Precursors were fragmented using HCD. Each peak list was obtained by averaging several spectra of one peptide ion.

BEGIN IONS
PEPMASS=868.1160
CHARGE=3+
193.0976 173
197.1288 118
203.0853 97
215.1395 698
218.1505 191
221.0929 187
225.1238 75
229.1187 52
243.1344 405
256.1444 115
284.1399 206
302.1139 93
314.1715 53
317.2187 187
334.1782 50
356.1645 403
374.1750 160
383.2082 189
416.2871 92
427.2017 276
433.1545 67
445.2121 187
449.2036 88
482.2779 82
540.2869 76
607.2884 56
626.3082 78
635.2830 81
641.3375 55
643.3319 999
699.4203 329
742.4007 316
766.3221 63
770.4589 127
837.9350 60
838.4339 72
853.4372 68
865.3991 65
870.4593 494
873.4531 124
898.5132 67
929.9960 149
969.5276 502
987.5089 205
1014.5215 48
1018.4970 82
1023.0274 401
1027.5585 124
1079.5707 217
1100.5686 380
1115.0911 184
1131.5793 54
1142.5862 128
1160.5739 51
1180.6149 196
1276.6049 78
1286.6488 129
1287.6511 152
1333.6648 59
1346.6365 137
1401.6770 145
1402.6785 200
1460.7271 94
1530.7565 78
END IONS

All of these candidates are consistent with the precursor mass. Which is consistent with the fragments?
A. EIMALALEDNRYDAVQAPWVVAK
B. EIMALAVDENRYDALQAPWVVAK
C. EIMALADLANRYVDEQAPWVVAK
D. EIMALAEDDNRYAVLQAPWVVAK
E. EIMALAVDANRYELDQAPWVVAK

It's C: EIMALADLANRYVDEQAPWVVAK.

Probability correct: 0.99
Annotated peaks:
| m/z | ion |
|---|---|
| 215.14 | a2 |
| 243.13 | b2 |
| 356.16 | b3-H2O |
| 1023.03 | y18^2 |
| 699.42 | y6 |
| 427.20 | b4-H2O |
| 1079.57 | y19^2 |
| 284.14 | internal PW |
| 987.51 | y17^2 |
| 1180.61 | y21^2 |
| 218.15 | y2 |
| 383.21 | internal PWV |
| 445.21 | b4 |
| 317.22 | y3 |
| 1115.09 | y20^2 |
| 374.18 | b3 |
| 930.00 | y16^2 |
| 1142.59 | y10 |
| 770.46 | y7 |
| 873.45 | y15^2 |
| 1027.56 | y9 |
| 256.14 | internal PW-CO |
| 203.09 | internal MA |
| 416.29 | y4 |
| 482.28 | internal PWVV |
| 540.29 | b5-H2O |
| 225.12 | b2-H2O |
| 838.43 | y14^2+i |
| 898.51 | y8 |
| 837.94 | y14^2 |
| 229.12 | internal DL |
| 1014.52 | y18-NH3^2 |